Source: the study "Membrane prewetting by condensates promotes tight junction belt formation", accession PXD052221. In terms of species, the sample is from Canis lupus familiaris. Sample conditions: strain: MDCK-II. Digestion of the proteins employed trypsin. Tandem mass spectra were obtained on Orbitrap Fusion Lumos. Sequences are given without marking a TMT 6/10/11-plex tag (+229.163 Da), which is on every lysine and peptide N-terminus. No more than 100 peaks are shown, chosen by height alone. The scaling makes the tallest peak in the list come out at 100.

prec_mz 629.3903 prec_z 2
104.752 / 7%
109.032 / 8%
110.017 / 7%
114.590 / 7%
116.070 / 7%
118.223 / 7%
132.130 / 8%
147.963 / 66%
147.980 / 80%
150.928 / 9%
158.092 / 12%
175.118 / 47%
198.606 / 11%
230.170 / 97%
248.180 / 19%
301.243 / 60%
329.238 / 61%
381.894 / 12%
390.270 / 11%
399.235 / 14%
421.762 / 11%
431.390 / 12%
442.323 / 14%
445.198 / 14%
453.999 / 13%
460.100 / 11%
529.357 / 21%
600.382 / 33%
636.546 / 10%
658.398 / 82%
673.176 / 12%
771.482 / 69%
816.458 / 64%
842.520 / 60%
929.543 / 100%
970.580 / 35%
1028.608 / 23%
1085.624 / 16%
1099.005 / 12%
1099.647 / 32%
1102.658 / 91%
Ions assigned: 929.543 y8 | 230.170 cleaved tag | 658.398 b4 | 771.482 b5 | 816.458 y7 | 329.238 b1 | 842.520 b6 | 301.243 a1 | 175.118 y1 | 970.580 b7 | 600.382 y5 | 529.357 b3 | 442.323 b2 | 399.235 y3-NH3 | 158.092 y1-NH3
Hits:
1) VLSELAQLR: 99%
Mods: only the fixed ones; Elemental formula: C53[13C]4H101N14[15N]O16; Theoretical neutral mass: 1256.7655 Da; Precursor mass error: +0.4 ppm; Bonds covered: 8 of 8; From protein: Protein diaphanous homolog 2 (DIAPH2, A0A8I3Q012); Organism: Canis lupus; Neutral mass: 1256.766 Da